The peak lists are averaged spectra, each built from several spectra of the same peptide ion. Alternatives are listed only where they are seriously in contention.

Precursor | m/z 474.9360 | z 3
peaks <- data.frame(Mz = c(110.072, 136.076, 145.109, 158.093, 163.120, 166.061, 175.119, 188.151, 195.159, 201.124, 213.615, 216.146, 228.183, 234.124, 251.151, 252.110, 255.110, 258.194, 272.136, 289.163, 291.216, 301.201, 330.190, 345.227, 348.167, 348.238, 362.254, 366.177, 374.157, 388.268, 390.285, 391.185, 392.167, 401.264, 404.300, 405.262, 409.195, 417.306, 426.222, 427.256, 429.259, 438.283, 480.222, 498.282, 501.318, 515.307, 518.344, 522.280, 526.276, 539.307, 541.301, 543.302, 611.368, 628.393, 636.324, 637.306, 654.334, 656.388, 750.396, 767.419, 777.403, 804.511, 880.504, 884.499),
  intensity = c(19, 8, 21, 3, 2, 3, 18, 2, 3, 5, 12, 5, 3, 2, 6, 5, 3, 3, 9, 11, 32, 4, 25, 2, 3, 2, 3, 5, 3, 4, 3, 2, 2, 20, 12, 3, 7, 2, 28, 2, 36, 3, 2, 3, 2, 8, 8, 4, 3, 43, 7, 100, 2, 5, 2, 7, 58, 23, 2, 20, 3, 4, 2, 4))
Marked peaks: imm(H) at 110.072 | intact tag at 145.109 | y1-17 at 158.093 | y1 at 175.119 | a1 at 188.151 | y3^2+ at 213.615 | b1 at 216.146 | internal IH at 251.151 | internal HN at 252.110 | y2-17 at 272.136 | y2 at 289.163 | b2 at 330.190 | internal DIH at 366.177 | a3 at 401.264 | y3-17 at 409.195 | y3 at 426.222 | b3 at 429.259 | internal DIHN at 480.222 | a4 at 515.307 | y4-17 at 522.280 | b4-17 at 526.276 | y4 at 539.307 | b4 at 543.302 | a5 at 628.393 | y5-18 at 636.324 | y5-17 at 637.306 | y5 at 654.334 | b5 at 656.388 | y6-17 at 750.396 | y6 at 767.419 | y7 at 880.504 | b7 at 884.499
Top hit: [iTRAQ4plex]-ANVNILDIHNR (99%)
PTMs: an iTRAQ 4-plex tag on the N-terminus | Formula: C58[13C]3H103N20[15N]O18 | Intensity explained: 78% | Bonds covered: 10 of 10

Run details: Species: Plasmodium falciparum. Peptide fragmentation: HCD.